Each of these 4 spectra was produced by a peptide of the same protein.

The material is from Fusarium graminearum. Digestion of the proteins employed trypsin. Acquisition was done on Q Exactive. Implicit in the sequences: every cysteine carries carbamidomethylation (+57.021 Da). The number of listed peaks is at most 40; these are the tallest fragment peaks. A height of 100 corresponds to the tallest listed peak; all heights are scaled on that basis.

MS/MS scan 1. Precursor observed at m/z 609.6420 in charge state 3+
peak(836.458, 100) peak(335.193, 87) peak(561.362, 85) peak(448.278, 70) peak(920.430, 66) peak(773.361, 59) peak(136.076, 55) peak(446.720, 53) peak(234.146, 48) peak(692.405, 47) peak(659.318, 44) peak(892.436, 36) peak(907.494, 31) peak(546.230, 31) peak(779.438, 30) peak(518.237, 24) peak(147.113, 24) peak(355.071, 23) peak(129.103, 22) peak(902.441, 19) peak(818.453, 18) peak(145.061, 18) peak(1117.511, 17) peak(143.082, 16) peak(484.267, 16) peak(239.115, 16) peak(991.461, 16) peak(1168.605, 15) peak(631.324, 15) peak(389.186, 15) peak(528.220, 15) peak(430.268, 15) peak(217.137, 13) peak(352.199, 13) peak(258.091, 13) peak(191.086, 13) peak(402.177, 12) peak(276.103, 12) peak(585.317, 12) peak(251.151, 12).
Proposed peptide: SGYTHIGGFAGSMLLTSK
Probability correct: 0.99
Fragment assignments: 147.113 = y1, 234.146 = y2, 335.193 = y3, 448.278 = y4, 561.362 = y5, 692.405 = y6, 779.438 = y7, 836.458 = y8, 907.494 = y9, 1168.605 = y12, 145.061 = b2, 546.230 = b5, 659.318 = b6, 773.361 = b8, 920.430 = b9, 991.461 = b10, 129.103 = y1-H2O, 430.268 = y4-H2O, 818.453 = y8-H2O, 528.220 = b5-H2O, 1117.511 = b12-H2O, 518.237 = a5, 631.324 = a6, 892.436 = a9, 239.115 = internal TH, 251.151 = internal HI, 258.091 = internal GSM-H2O, 276.103 = internal GSM, 352.199 = internal THI, 389.186 = internal GSML, 402.177 = internal YTH, 136.076 = Y immonium

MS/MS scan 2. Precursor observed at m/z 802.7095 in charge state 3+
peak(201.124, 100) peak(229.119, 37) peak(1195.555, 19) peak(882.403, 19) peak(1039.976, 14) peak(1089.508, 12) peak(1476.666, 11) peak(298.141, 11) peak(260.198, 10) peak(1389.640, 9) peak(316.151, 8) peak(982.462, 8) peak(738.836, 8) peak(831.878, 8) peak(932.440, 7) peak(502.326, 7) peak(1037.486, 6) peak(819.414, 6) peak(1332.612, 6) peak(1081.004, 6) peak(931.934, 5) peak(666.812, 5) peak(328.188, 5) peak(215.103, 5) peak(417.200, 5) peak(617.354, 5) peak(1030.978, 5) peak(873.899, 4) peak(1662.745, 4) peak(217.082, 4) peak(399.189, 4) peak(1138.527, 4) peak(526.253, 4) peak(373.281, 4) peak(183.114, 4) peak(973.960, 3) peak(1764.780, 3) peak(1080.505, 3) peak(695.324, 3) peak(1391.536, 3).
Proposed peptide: DIVDTVTWSGHGTSMSDDELLK
Probability correct: 0.99
Fragment assignments: 260.198 = y2, 373.281 = y3, 502.326 = y4, 617.354 = y5, 819.414 = y7, 1037.486 = y9, 1138.527 = y10, 1195.555 = y11, 1332.612 = y12, 666.812 = y12 2+, 1389.640 = y13, 695.324 = y13 2+, 1476.666 = y14, 738.836 = y14 2+, 1662.745 = y15, 831.878 = y15 2+, 882.403 = y16 2+, 931.934 = y17 2+, 982.462 = y18 2+, 1039.976 = y19 2+, 1089.508 = y20 2+, 229.119 = b2, 328.188 = b3, 932.440 = y8-H2O, 1030.978 = y19-H2O 2+, 1080.505 = y20-H2O 2+, 1081.004 = y20-NH3 2+, 526.253 = b5-H2O, 201.124 = a2, 215.103 = internal VD, 217.082 = internal DT, 298.141 = internal VDT-H2O, 316.151 = internal VDT, 417.200 = internal DTVT

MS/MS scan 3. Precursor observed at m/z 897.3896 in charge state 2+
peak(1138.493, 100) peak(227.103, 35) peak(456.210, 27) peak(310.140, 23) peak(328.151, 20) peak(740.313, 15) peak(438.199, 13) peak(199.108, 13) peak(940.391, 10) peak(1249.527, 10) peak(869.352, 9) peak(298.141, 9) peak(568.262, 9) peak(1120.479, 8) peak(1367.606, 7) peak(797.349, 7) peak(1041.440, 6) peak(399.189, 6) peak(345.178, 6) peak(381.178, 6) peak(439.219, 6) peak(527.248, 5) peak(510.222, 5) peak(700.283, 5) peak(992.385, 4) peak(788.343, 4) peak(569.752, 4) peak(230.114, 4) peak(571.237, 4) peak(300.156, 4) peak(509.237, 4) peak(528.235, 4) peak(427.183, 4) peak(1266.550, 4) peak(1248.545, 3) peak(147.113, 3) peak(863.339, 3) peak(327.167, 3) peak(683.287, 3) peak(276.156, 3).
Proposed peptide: (+42.01)-SAPETQPTAEGDEYEK
Probability correct: 0.99
Fragment assignments: 147.113 = y1, 276.156 = y2, 439.219 = y3, 568.262 = y4, 683.287 = y5, 740.313 = y6, 869.352 = y7, 940.391 = y8, 1041.440 = y9, 1138.493 = y10, 569.752 = y10 2+, 1266.550 = y11, 1367.606 = y12, 797.349 = y14 2+, 298.141 = b3, 427.183 = b4, 528.235 = b5, 1120.479 = y10-H2O, 1248.545 = y11-H2O, 1249.527 = y11-NH3, 788.343 = y14-H2O 2+, 510.222 = b5-H2O, 399.189 = a4, 199.108 = internal PT, 227.103 = internal PE, 230.114 = internal TQ, 310.140 = internal PET-H2O, 327.167 = internal TQP, 328.151 = internal PET, 456.210 = internal PETQ, 571.237 = internal PTAEGD

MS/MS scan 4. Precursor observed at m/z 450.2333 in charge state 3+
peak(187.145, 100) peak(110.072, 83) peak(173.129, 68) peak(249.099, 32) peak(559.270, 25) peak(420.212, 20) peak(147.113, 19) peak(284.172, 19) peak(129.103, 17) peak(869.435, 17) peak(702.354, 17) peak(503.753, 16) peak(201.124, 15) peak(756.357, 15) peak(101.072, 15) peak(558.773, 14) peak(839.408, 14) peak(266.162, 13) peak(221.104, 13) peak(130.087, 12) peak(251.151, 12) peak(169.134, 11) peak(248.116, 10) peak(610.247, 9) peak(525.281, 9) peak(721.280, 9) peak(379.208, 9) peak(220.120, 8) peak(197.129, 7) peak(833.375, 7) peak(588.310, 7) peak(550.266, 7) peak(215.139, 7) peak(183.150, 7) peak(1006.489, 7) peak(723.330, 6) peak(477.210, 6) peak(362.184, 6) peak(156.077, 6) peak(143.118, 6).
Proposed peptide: TLQHLDDELHK
Probability correct: 0.99
Fragment assignments: 147.113 = y1, 284.172 = y2, 756.357 = y6, 869.435 = y7, 1006.489 = y8, 503.753 = y8 2+, 215.139 = b2, 129.103 = y1-H2O, 130.087 = y1-NH3, 266.162 = y2-H2O, 558.773 = y9-H2O 2+, 559.270 = y9-NH3 2+, 197.129 = b2-H2O, 187.145 = a2, 251.151 = internal HL, 379.208 = internal LQH, 101.072 = Q immonium, 110.072 = H immonium

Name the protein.
VWFA domain-containing protein (FUG_LOCUS580742, A0A2H3HRR0, Gibberella zeae).

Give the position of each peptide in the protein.
SAPETQPTAEGDEYEK (2-17), SGYTHIGGFAGSMLLTSK (88-105), TLQHLDDELHK (200-210), DIVDTVTWSGHGTSMSDDELLK (216-237).

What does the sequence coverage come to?
The peptides include 67 of the 275 residues of the protein (24%).